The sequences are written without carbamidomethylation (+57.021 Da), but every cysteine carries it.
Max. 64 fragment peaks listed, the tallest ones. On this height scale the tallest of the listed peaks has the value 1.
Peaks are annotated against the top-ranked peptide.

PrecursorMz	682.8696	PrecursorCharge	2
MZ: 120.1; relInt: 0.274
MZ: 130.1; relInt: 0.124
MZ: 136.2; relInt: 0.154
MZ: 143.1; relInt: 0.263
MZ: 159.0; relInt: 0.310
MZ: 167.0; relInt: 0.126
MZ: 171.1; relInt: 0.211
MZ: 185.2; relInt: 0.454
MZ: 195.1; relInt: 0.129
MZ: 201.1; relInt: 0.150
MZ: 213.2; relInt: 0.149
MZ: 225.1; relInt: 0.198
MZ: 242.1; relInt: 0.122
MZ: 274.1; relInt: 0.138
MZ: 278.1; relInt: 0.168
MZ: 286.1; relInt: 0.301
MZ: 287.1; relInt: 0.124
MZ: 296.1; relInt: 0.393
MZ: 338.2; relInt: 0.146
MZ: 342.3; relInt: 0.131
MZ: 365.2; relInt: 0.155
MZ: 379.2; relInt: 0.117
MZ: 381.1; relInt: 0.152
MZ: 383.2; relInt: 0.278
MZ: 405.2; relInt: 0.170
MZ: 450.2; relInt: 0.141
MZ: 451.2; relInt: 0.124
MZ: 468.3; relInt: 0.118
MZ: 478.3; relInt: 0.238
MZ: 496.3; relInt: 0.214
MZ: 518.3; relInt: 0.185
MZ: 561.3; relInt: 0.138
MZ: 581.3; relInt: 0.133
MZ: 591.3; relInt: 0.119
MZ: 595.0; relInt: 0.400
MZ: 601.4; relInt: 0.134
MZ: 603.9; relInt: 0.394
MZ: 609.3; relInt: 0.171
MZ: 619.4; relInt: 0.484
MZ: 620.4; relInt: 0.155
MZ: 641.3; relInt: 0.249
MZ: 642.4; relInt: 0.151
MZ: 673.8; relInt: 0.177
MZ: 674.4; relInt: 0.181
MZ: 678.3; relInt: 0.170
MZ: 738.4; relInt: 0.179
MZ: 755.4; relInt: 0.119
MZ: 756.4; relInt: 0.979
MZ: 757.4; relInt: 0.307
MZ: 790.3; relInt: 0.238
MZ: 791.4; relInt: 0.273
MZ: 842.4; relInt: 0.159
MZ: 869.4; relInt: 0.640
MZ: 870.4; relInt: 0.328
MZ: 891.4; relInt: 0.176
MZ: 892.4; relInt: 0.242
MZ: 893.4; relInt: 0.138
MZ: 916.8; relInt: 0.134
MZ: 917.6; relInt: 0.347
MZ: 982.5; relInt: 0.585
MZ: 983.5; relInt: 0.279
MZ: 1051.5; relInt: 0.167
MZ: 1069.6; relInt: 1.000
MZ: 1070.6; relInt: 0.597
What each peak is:
185.2: y1 +R[Label:13C(6)15N(4)]
242.1: y2 +G
405.2: y3 +Y
518.3: y4 +L
619.4: y5 +T
756.4: y6 +H
869.4: y7 +L
982.5: y8 +L
1069.6: y9 +S
603.9: y10^2 +H
159.0: b2 +TG
296.1: b3 +H
383.2: b4 +S
496.3: b5 +L
609.3: b6 +L
167.0: y1-H2O
225.1: y2-NH3
601.4: y5-H2O
738.4: y6-H2O
1051.5: y9-H2O
278.1: b3-H2O
365.2: b4-H2O
478.3: b5-H2O
591.3: b6-H2O
468.3: a5
581.3: a6
673.8: parent-H2O^2
136.2: imm(Y)
620.4: y5 isotope
757.4: y6 isotope
870.4: y7 isotope
983.5: y8 isotope
1070.6: y9 isotope
Sequences that fit:
- TGHSLLHTLYGR[Label:13C(6)15N(4)] | very high
Modified residues: a heavy SILAC label on R12 | Elemental formula: C54[13C]6H95N15[15N]4O17 | Monoisotopic mass: 1363.7236 Da | Share of listed intensity explained: 64% | Source protein: Succinate dehydrogenase [ubiquinone] flavoprotein subunit, mitochondrial (SDHA, P31040) | Organism: Homo sapiens | Observed mass: 1363.725 Da | Stretches of unproven order: T1-G2

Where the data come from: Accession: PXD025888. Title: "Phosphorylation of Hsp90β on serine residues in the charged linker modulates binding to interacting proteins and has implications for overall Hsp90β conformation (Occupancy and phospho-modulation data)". Sample from Homo sapiens. Acquired on Orbitrap Fusion. Fragments were measured at unit resolution, so match them within 0.5 m/z.